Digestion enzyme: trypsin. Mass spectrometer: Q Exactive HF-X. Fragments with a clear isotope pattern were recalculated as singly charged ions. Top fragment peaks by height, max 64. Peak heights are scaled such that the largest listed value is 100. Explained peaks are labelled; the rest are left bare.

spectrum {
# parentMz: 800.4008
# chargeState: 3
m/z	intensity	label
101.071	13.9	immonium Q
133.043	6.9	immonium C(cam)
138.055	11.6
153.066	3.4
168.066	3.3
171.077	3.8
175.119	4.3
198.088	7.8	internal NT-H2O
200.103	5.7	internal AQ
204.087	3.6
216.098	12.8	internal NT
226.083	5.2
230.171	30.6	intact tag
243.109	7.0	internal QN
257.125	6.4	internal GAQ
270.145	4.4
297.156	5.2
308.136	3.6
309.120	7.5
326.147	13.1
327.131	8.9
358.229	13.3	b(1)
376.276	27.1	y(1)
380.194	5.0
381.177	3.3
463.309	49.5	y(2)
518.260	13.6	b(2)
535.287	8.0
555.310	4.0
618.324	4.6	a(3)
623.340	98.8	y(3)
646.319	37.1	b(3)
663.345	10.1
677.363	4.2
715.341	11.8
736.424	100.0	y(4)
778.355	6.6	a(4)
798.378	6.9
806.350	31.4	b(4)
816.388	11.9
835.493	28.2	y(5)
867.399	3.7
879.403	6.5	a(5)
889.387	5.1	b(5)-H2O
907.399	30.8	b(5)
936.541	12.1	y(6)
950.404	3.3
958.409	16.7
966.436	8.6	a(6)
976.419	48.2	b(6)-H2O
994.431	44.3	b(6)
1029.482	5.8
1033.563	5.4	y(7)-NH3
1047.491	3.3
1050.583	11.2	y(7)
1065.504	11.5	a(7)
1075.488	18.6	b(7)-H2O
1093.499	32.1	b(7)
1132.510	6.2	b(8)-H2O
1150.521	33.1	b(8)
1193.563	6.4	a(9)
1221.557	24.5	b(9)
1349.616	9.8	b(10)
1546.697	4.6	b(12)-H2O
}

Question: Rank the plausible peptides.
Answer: [TMT6plex]-QC[Carbamidomethyl]QC[Carbamidomethyl]TSVGAQNTVIC[Carbamidomethyl]SK[TMT6plex]
Confidence in the match: near certain
Alternative assignments: none

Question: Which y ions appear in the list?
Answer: y1, y2, y3, y4, y5, y6 and y7.

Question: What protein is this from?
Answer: Epithelial cell adhesion molecule (EPCAM, P16422), residues 45 to 61.